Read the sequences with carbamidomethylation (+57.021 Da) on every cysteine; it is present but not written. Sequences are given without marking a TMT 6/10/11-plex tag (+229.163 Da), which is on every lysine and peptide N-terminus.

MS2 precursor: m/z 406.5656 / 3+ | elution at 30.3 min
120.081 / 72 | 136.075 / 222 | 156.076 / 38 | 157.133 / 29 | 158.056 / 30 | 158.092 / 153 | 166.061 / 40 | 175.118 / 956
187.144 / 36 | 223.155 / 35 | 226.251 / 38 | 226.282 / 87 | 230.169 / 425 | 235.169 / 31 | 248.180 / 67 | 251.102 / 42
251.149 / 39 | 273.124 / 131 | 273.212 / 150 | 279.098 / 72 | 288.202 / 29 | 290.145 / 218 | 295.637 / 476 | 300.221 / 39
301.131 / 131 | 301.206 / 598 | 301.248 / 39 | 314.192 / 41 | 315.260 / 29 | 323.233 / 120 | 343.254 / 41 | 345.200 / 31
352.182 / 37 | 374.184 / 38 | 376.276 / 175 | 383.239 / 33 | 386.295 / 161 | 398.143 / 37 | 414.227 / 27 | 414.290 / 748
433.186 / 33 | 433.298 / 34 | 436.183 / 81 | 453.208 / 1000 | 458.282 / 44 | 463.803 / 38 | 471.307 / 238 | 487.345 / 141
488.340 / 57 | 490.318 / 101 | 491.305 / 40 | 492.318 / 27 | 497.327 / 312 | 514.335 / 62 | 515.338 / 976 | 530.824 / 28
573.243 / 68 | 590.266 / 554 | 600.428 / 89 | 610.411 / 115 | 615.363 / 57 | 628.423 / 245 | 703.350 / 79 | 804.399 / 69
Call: ALTLHYDR (0.99)
Molecular formula: C52[13C]4H89N14[15N]O15
Calculated monoisotopic mass: 1216.6767 Da
Explained intensity: 79%
Bonds covered: 7 of 7
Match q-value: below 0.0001
Protein match: Store-operated calcium entry-associated regulatory factor (SARAF, Q96BY9)
Protein positions: 44-51
Precursor neutral mass: 1216.675 Da
Stretches of unproven order: none
Peaks accounted for:
136.075,Imm-Y
158.092,y1-NH3
175.118,y1
223.155,internal LH-CO
230.169,tag ion
251.102,internal YD-CO
251.149,internal LH
273.212,a1
279.098,internal YD
290.145,y2
295.637,y4^2+
301.206,b1
352.182,y5^2+
383.239,b5^2+
386.295,a2
414.290,b2
436.183,y3-NH3
453.208,y3
487.345,a3
497.327,b3-H2O
515.338,b3
573.243,y4-NH3
590.266,y4
600.428,a4
610.411,b4-H2O
628.423,b4
703.350,y5
804.399,y6

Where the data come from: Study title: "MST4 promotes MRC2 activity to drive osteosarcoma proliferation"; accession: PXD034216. Material from Homo sapiens was analysed. Recorded for this sample: strain: SaOS-2; material: osteosarcoma cells; tmt mix: MST4 overexpression and empty vector control, three replicates each. Digest: trypsin. Instrument: Orbitrap Fusion, HCD.